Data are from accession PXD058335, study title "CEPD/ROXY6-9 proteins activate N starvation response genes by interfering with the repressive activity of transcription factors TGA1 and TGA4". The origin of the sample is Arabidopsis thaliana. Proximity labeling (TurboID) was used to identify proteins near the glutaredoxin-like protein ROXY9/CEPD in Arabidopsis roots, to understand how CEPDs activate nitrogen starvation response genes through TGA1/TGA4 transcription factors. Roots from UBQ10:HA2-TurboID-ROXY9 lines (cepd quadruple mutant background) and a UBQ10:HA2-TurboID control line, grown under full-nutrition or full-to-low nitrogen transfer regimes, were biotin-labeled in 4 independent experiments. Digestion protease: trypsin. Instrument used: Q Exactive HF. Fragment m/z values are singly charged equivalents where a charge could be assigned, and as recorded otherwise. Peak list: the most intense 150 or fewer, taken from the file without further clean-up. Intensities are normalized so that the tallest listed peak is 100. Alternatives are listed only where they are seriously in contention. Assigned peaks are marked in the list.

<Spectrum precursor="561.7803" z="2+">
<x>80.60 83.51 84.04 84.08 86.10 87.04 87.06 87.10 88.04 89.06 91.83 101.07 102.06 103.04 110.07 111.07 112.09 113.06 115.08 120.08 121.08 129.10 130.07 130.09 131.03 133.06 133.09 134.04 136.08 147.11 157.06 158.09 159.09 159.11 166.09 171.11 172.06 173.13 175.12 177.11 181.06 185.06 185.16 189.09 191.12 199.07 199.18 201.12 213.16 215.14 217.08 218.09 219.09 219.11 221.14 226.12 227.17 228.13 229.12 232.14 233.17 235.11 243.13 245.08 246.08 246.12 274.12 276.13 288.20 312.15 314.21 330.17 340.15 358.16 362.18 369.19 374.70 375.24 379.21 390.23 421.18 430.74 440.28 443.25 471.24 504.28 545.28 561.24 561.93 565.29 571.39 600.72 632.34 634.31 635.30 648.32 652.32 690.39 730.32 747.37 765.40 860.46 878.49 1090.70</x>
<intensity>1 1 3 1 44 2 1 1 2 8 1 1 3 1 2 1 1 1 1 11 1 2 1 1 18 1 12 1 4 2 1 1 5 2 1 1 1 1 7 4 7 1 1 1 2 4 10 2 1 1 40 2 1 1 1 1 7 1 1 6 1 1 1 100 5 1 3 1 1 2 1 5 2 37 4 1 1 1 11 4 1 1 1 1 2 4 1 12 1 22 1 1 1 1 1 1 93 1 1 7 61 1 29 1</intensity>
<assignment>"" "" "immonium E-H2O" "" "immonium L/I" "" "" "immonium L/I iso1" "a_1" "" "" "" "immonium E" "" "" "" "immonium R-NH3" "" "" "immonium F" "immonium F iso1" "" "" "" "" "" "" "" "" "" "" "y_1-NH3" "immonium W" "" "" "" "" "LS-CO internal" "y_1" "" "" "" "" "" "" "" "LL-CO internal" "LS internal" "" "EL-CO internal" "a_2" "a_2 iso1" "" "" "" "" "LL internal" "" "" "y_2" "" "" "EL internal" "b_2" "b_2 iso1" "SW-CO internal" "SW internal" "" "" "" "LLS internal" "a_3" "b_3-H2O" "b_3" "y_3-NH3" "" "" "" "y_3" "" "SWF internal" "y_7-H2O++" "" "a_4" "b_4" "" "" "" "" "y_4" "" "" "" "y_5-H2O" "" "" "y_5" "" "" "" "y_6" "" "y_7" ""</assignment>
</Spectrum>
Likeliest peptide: DELLSWFGR, probability 0.99
PTMs: none; Calculated mass: 1121.5506 Da; Mass error: -4.0 ppm; Intensity explained: 80%; Backbone bonds with an ion: 7 of 8; Precursor neutral mass: 1121.546 Da; Residues whose order the peaks leave open: D1-E2